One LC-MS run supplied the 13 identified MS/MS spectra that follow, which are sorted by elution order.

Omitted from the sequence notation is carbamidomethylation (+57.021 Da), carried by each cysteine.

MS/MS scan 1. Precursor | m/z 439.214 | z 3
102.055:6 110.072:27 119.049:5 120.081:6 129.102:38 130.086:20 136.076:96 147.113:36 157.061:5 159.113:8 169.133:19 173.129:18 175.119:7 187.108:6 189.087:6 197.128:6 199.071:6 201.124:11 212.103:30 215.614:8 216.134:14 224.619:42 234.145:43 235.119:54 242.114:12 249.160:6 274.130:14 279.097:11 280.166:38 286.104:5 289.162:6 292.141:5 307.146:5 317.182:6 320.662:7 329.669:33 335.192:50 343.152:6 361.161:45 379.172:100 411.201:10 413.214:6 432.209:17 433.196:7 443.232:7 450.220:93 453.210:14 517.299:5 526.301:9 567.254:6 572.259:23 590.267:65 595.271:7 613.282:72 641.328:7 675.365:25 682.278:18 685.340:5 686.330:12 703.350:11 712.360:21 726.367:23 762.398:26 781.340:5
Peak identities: 147.113 y1; 234.145 y2; 335.192 y3; 450.220 y4; 613.282 y5; 307.146 y5^2; 726.367 y6; 235.119 b2; 292.141 b3; 379.172 b4; 590.267 b6; 703.350 b7; 129.102 y1-H2O; 130.086 y1-NH3; 216.134 y2-H2O; 317.182 y3-H2O; 432.209 y4-H2O; 433.196 y4-NH3; 595.271 y5-H2O; 274.130 b3-H2O; 361.161 b4-H2O; 572.259 b6-H2O; 685.340 b7-H2O; 686.330 b7-NH3; 189.087 int. TS; 212.103 int. PN; 242.114 int. PGS; 279.097 int. YD; 453.210 int. PGSPN; 110.072 immonium H; 136.076 immonium Y
Peptide candidates:
- HPGSPNLYDTSK (confidence 99%)
Matched intensity: 71%
Neutral mass: 1314.620 Da

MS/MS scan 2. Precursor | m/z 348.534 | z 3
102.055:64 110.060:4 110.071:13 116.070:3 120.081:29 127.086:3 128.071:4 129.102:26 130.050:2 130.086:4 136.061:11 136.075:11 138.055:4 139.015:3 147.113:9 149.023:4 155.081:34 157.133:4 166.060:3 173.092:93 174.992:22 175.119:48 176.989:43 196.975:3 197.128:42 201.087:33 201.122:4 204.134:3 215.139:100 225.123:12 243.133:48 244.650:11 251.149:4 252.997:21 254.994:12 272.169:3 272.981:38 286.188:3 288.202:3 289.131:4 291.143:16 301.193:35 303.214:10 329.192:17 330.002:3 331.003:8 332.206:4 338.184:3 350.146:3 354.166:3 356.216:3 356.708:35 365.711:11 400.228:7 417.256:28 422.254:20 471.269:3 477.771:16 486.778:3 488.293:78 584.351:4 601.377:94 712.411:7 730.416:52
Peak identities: 175.119 y1; 303.214 y2; 417.256 y3; 488.293 y4; 244.650 y4^2; 601.377 y5; 301.193 y5^2; 730.416 y6; 365.711 y6^2; 422.254 y7^2; 486.778 y8^2; 201.087 b2; 286.188 y2-NH3; 400.228 y3-NH3; 471.269 y4-NH3; 584.351 y5-NH3; 712.411 y6-H2O; 356.708 y6-H2O^2; 477.771 y8-H2O^2; 173.092 a2; 215.139 int. EL-CO; 225.123 int. EL-H2O; 243.133 int. EL; 356.216 int. LEL; 102.055 immonium E
Peptide candidates:
- AELELANKR (confidence 99%)
Matched intensity: 66%
Neutral mass: 1042.580 Da

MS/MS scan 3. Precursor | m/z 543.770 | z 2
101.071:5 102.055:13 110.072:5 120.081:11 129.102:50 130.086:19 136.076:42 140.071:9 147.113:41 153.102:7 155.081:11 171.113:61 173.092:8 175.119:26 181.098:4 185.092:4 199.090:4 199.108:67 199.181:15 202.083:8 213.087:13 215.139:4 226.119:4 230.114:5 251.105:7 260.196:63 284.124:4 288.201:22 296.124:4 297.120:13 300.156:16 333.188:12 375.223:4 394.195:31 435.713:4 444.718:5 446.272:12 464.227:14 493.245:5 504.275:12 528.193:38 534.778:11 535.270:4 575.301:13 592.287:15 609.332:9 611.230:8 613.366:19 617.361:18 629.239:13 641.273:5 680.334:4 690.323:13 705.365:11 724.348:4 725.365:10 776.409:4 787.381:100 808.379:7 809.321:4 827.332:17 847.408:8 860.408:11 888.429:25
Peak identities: 147.113 y1; 260.196 y2; 375.223 y3; 575.301 y5; 690.323 y6; 787.381 y7; 394.195 y7^2; 888.429 y8; 444.718 y8^2; 493.245 y9^2; 199.108 b2; 300.156 b3; 827.332 b8; 129.102 y1-H2O; 130.086 y1-NH3; 435.713 y8-H2O^2; 181.098 b2-H2O; 171.113 a2; 185.092 int. PD-CO; 213.087 int. PD; 284.124 int. PDA; 528.193 int. PDAED; 641.273 int. PDAEDI; 102.055 immonium E
Peptide candidates:
- TPTPDAEDIK (confidence 99%)
Matched intensity: 59%
Neutral mass: 1085.525 Da

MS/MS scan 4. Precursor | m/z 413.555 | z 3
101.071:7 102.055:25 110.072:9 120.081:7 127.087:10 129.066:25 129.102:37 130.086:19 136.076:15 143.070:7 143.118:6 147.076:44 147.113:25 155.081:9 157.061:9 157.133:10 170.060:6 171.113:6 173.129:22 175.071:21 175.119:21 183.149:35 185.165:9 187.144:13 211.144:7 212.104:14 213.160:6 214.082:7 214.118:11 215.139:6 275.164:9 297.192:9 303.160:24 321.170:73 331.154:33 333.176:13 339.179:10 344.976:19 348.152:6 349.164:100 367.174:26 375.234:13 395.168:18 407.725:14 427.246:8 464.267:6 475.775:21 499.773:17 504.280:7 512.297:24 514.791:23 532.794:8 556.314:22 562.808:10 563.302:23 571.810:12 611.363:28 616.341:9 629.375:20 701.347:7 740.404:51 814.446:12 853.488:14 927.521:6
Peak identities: 175.119 y1; 375.234 y3; 512.297 y4; 611.363 y5; 740.404 y6; 853.488 y7; 427.246 y7^2; 475.775 y8^2; 504.280 y9^2; 532.794 y10^2; 175.071 b2; 157.061 b2-H2O; 214.082 b3-H2O; 147.076 a2; 212.104 int. GGP; 102.055 immonium E; 110.072 immonium H
Peptide candidates:
- SSGGPIEVHTVR (confidence 99%)
Matched intensity: 28%
Neutral mass: 1237.643 Da

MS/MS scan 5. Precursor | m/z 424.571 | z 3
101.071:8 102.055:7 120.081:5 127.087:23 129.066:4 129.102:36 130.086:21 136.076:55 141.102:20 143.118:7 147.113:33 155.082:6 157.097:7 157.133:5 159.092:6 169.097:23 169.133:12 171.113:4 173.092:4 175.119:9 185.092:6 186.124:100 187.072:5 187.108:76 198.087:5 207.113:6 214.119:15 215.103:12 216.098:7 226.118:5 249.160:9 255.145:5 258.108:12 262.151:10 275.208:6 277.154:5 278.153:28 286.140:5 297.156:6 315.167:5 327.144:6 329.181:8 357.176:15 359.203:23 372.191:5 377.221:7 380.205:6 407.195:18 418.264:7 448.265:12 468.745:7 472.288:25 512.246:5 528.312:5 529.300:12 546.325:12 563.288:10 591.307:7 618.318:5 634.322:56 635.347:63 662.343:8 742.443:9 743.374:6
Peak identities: 147.113 y1; 418.264 y4; 546.325 y5; 742.443 y7; 216.098 b2; 315.167 b3; 129.102 y1-H2O; 130.086 y1-NH3; 528.312 y5-H2O; 529.300 y5-NH3; 198.087 b2-H2O; 297.156 b3-H2O; 512.246 b5-H2O; 101.071 a1
Peptide candidates:
- QSVSQPVQTGLK (confidence 90%)
Matched intensity: 18%
Neutral mass: 1270.691 Da

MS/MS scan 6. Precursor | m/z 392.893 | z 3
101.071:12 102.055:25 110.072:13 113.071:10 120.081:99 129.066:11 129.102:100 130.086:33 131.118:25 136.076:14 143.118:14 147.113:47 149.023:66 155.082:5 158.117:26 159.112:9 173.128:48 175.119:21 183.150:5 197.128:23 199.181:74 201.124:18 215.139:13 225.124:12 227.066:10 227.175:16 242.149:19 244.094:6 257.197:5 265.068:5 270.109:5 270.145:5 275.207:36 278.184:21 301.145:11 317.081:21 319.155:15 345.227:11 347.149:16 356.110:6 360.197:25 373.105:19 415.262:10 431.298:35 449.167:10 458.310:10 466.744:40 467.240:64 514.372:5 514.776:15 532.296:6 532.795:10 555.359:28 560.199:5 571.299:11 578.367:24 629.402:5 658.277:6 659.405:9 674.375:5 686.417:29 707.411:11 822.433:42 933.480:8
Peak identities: 147.113 y1; 275.207 y2; 431.298 y4; 578.367 y5; 707.411 y6; 822.433 y7; 532.296 y9^2; 227.175 b2; 129.102 y1-H2O; 130.086 y1-NH3; 257.197 y2-H2O; 466.744 y8-H2O^2; 467.240 y8-NH3^2; 199.181 a2; 449.167 int. DEFG; 101.071 immonium Q; 102.055 immonium E; 120.081 immonium F
Peptide candidates:
- ILQDEFGVKK (confidence 99%)
Matched intensity: 50%
Neutral mass: 1175.657 Da

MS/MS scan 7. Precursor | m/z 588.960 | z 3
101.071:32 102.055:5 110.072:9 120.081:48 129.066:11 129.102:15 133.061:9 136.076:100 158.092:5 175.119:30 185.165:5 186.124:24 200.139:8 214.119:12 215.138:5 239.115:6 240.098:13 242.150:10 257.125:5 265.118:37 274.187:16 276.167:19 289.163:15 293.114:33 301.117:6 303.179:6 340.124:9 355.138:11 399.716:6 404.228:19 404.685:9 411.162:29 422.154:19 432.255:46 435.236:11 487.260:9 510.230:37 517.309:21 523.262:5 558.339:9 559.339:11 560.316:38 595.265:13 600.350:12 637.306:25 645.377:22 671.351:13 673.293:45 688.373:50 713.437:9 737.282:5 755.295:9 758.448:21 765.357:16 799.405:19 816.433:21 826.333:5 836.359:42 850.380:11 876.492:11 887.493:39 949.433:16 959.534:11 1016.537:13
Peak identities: 175.119 y1; 276.167 y2; 432.255 y4; 560.316 y5; 688.373 y6; 816.433 y7; 340.124 b3; 411.162 b4; 510.230 b5; 673.293 b6; 836.359 b7; 949.433 b8; 158.092 y1-NH3; 671.351 y6-NH3; 799.405 y7-NH3; 399.716 y7-H2O^2; 242.150 int. LQ; 257.125 int. QQ; 101.071 immonium Q; 110.072 immonium H; 136.076 immonium Y
Peptide candidates:
- DSHAVYYLQQQGVTR (confidence 99%)
Matched intensity: 48%
Neutral mass: 1763.858 Da

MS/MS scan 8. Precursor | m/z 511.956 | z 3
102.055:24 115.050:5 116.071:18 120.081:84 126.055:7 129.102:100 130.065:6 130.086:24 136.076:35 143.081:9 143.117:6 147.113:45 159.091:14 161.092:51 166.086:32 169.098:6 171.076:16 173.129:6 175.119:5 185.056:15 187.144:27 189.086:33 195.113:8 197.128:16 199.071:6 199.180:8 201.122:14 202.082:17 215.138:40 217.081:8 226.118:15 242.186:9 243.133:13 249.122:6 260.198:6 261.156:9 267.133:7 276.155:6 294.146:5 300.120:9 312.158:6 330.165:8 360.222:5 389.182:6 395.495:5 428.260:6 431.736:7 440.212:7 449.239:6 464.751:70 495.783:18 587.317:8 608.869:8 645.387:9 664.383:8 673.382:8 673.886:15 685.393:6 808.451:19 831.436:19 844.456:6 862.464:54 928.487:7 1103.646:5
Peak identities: 147.113 y1; 276.155 y2; 862.464 y7; 431.736 y7^2; 495.783 y8^2; 1103.646 y9; 608.869 y10^2; 673.382 y11^2; 189.086 b2; 129.102 y1-H2O; 130.086 y1-NH3; 844.456 y7-H2O; 664.383 y11-H2O^2; 171.076 b2-H2O; 300.120 b3-H2O; 161.092 a2; 330.165 int. SEI; 389.182 int. PQY; 587.317 int. PQYVV; 102.055 immonium E; 136.076 immonium Y
Peptide candidates:
- TSEIIKPQYVVEK (confidence 99%)
Matched intensity: 44%
Neutral mass: 1532.846 Da

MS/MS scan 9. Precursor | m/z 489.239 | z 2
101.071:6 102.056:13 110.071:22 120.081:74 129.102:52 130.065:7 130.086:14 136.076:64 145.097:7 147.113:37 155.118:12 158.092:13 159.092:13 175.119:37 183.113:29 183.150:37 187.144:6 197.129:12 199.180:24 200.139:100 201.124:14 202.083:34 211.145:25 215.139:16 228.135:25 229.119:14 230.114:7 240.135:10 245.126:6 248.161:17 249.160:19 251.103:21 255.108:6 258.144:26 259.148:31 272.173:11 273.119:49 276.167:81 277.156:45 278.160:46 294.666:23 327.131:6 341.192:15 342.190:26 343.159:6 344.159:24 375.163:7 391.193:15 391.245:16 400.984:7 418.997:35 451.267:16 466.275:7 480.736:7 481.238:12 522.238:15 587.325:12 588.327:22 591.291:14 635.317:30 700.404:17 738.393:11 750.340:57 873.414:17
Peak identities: 175.119 y1; 276.167 y2; 391.193 y3; 522.238 y4; 635.317 y5; 750.340 y6; 228.135 b2; 343.159 b3; 158.092 y1-NH3; 200.139 a2
Peptide candidates:
- NLDLMDTR (confidence 99%)
Matched intensity: 25%
Neutral mass: 976.463 Da

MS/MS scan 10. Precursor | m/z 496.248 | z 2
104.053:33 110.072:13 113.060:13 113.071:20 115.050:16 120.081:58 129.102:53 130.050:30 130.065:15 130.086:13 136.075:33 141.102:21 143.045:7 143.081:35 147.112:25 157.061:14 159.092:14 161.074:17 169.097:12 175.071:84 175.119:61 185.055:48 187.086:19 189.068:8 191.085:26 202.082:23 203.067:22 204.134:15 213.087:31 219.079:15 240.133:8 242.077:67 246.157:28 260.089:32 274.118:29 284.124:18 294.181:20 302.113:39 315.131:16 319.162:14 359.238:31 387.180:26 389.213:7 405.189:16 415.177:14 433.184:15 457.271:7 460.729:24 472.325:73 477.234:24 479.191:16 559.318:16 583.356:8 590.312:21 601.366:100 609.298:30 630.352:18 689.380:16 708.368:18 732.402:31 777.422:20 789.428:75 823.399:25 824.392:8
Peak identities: 175.119 y1; 246.157 y2; 359.238 y3; 472.325 y4; 601.366 y5; 732.402 y6; 789.428 y7; 203.067 b2; 260.089 b3; 583.356 y5-H2O; 185.055 b2-H2O; 242.077 b3-H2O; 175.071 a2; 161.074 int. GM-CO; 189.068 int. GM; 104.053 immonium M
Peptide candidates:
- DSGMELLAR (confidence 99%)
Matched intensity: 42%
Neutral mass: 990.481 Da

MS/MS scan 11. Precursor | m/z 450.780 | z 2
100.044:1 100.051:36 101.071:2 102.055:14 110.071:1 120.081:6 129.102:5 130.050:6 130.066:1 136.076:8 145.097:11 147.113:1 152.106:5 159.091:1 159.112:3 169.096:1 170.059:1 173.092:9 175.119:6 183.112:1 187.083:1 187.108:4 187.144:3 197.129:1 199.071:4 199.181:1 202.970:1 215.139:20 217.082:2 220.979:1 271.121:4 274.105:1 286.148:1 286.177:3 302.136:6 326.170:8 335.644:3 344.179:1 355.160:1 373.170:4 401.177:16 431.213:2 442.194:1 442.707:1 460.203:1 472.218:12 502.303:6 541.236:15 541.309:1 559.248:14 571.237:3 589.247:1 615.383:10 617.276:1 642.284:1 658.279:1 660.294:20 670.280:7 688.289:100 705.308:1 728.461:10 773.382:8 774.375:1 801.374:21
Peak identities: 175.119 y1; 502.303 y4; 615.383 y5; 728.461 y6; 173.092 b2; 286.177 b3; 145.097 a2; 102.055 immonium E
Peptide candidates:
- TALLEVVR (confidence 90%)
Matched intensity: 15%
Neutral mass: 899.545 Da

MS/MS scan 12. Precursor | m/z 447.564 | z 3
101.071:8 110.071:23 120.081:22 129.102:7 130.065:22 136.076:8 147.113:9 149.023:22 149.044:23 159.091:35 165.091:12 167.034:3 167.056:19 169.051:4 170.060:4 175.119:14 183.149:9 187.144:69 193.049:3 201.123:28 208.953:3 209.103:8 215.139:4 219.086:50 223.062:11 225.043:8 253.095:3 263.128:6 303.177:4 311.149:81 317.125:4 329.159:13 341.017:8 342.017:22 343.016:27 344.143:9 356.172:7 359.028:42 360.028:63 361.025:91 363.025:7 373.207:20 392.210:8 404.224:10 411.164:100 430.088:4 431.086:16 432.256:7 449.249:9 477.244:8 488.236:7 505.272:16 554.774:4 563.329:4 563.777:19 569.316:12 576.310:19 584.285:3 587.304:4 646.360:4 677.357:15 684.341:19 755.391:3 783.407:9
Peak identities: 175.119 y1; 432.256 y4; 569.316 y5; 684.341 y6; 783.407 y7; 392.210 y7^2; 563.777 y10^2; 215.139 b2; 554.774 y10-H2O^2; 187.144 a2; 110.071 immonium H
Peptide candidates:
- TIDDLVDHTVGR (confidence 99%)
Matched intensity: 16%
Neutral mass: 1339.670 Da

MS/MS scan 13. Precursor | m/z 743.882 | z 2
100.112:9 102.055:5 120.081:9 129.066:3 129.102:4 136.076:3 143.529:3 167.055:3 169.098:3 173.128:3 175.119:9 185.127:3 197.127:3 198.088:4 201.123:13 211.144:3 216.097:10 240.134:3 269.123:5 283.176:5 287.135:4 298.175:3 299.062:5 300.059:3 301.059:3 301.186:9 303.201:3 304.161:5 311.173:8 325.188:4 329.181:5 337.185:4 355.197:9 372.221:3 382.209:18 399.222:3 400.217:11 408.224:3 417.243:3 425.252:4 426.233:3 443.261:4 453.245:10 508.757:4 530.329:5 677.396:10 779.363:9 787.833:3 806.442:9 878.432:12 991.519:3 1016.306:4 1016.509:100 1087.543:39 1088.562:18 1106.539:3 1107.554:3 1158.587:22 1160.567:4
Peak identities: 175.119 y1; 304.161 y2; 1016.509 y8; 508.757 y8^2; 1087.543 y9; 1158.587 y10; 129.066 b2; 216.097 b3; 329.181 b4; 400.217 b5; 287.135 y2-NH3; 198.088 b3-H2O; 311.173 b4-H2O; 382.209 b5-H2O; 453.245 b6-H2O; 301.186 a4; 372.221 a5; 169.098 int. AP; 173.128 int. SL-CO; 185.127 int. LA; 201.123 int. SL; 240.134 int. AAP; 102.055 immonium E
Peptide candidates:
- AGSLAAPMEIIEER (confidence 99%)
Matched intensity: 62%
Neutral mass: 1485.749 Da

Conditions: Digestion of the proteins employed trypsin. Spectra were recorded on Q Exactive HF using HCD fragmentation.